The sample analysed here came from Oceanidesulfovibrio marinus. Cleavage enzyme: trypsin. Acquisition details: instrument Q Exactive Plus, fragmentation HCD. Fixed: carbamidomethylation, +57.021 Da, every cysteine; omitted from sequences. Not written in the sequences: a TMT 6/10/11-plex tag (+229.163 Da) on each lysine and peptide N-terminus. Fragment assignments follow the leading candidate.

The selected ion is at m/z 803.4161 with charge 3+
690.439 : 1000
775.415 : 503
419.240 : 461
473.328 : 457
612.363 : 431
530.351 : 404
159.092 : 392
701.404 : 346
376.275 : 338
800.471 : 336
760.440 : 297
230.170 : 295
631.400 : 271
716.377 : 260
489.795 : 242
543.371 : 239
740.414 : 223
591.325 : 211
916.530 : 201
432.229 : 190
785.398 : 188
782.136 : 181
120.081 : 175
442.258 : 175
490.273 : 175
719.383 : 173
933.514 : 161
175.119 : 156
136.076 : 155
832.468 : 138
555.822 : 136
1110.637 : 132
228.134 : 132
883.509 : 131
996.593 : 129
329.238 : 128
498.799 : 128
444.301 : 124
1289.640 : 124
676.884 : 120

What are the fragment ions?
y1 at 175.119, y3 at 419.240, y4 at 490.273, y5 at 591.325, y6 at 719.383, y7 at 832.468, y8 at 933.514, b5 at 701.404, b6 at 800.471, b11 at 1289.640, b7-H2O at 883.509, immonium F at 120.081, immonium W at 159.092, cleaved tag at 230.170

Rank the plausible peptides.
ALDTAVTGDTDWTLQTAPFR
Reliability: high, 99%
Another precursor seems to contribute: VPNIETLNLEAAGVETGPK (3+), giving y1 at 376.275, y2 at 473.328, y3 at 530.351, y4 at 631.400, y5 at 760.440, y7 at 916.530, b7 at 996.593, b8 at 1110.637